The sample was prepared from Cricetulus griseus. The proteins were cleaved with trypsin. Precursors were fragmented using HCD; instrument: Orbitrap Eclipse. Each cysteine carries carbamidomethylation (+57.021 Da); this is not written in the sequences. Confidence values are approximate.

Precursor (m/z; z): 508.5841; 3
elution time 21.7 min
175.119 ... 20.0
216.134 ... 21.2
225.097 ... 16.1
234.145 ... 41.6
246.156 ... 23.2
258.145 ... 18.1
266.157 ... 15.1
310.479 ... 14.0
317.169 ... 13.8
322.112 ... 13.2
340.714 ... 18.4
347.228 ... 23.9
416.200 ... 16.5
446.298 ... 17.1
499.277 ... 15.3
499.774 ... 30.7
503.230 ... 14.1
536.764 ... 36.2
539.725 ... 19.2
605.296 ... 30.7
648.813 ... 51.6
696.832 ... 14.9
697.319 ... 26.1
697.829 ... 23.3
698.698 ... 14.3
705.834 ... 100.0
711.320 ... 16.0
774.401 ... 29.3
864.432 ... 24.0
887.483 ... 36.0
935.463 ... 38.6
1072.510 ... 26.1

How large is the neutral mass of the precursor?
Subtract 1.00728 from the m/z and multiply the result by 3: 1522.730 Da.

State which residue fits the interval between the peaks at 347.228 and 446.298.
A gap of 99.070 fits valine (V), residue mass 99.068.

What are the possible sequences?
INSHHASSEDVLSK
Est. probability: 99%

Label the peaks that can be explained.
216.13 [y2-H2O], 225.10 [internal SH], 234.15 [y2], 347.23 [y3], 446.30 [y4], 536.76 [y10(2+)], 539.73 [b10(2+)], 605.30 [y11(2+)], 648.81 [y12(2+)], 696.83 [y13-H2O(2+)], 697.32 [y13-NH3(2+)], 705.83 [y13(2+)], 864.43 [y8], 935.46 [y9]

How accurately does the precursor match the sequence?
Computed m/z 508.5865, giving -4.7 ppm error.

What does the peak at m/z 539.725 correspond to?
mz=539.725; ion=b10(2+); description=the first 10 residues (INSHHASSED), charge 2+